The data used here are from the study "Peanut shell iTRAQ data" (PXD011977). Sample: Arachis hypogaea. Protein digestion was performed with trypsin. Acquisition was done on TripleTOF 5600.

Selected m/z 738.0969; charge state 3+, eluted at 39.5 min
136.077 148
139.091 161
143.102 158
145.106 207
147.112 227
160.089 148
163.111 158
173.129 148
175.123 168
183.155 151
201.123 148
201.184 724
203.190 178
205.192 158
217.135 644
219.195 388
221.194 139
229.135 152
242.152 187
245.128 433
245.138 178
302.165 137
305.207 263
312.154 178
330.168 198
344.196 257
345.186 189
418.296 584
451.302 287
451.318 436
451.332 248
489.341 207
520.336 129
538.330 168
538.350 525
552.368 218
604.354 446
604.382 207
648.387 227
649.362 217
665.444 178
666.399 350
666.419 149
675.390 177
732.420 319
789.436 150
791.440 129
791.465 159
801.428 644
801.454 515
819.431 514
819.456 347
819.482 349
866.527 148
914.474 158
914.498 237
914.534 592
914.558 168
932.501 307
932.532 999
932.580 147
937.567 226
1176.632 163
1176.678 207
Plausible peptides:
1. [iTRAQ8plex]-LADAGSIPFVASIQSK[iTRAQ8plex] (confidence 0.99)
Modified residues: an iTRAQ 8-plex tag on the N-terminus and an iTRAQ 8-plex tag on K16; Chemical formula: C86[13C]14H166N24[15N]2O29; Precursor error: -1.6 ppm; Explained intensity: 38%; Bonds covered: 13 of 15; Protein: Pectin methylesterase (Ahy_B10g100822, A0A444WXS9); Species: Arachis hypogaea; Observed mass: 2211.269 Da
Peak assignments:
mz,ion
451.318,y1
538.350,y2
666.399,y3
866.527,y5
937.567,y6
418.296,b1
489.341,b2
604.354,b3
675.390,b4
732.420,b5
819.456,b6
932.532,b7
1176.678,b9
520.336,y2-H2O
648.387,y3-H2O
801.454,b6-H2O
914.534,b7-H2O
344.196,int. PFV